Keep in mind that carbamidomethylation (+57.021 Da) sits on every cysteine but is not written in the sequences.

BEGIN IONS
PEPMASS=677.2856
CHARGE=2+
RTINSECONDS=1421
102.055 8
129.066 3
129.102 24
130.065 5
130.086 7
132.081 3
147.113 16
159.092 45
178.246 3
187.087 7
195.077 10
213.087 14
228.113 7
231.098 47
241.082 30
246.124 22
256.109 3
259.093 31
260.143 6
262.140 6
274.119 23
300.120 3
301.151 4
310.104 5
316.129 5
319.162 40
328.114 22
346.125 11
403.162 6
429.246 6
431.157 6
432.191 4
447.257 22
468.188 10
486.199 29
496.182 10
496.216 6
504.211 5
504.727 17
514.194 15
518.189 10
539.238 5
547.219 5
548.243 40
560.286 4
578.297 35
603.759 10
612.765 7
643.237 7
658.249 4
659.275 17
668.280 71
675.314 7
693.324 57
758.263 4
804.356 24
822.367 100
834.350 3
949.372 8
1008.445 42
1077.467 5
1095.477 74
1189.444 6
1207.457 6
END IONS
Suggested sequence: EESWEDMKGDK
Chance of being right: 0.99
Modifications: none; Molecular formula: C56H84N14O23S; Calculated mass: 1352.5554 Da; Explained intensity: 87%; Bond coverage: 10 of 10
Peak labels: a1 at 102.06; y1-H2O at 129.10; y1-NH3 at 130.09; y1 at 147.11; Imm-W at 159.09; a2 at 231.10; b2-H2O at 241.08; internal SW-CO at 246.12; internal SW-H2O at 256.11; b2 at 259.09; internal MK at 260.14; y2 at 262.14; internal SW at 274.12; y3-H2O at 301.15; internal WE at 316.13; y3 at 319.16; b3-H2O at 328.11; b3 at 346.13; internal ESW at 403.16; y4-H2O at 429.25; internal WED at 431.16; internal DMKG at 432.19; y4 at 447.26; y8-NH3(2+) at 496.22; internal EDMK at 504.21; y8(2+) at 504.73; b4-H2O at 514.19; internal SWED at 518.19; y9-H2O(2+) at 539.24; y9(2+) at 548.24; y5-H2O at 560.29; y5 at 578.30; y10-H2O(2+) at 603.76; y10(2+) at 612.77; b5-H2O at 643.24; precursor-H2O(2+) at 668.28; y6-H2O at 675.31; y6 at 693.32; b6-H2O at 758.26; y7-H2O at 804.36; y7 at 822.37; y8 at 1008.45; y9-H2O at 1077.47; y9 at 1095.48; b10-H2O at 1189.44; b10 at 1207.46

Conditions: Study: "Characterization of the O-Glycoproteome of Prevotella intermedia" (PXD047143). The sample was taken from Prevotella intermedia ATCC 25611 = DSM 20706. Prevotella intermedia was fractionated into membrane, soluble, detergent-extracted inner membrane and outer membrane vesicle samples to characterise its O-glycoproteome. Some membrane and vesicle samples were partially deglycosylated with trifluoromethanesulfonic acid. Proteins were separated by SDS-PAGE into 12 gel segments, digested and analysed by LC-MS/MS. Proteolysis was carried out with trypsin. The instrument used was Orbitrap Fusion Lumos.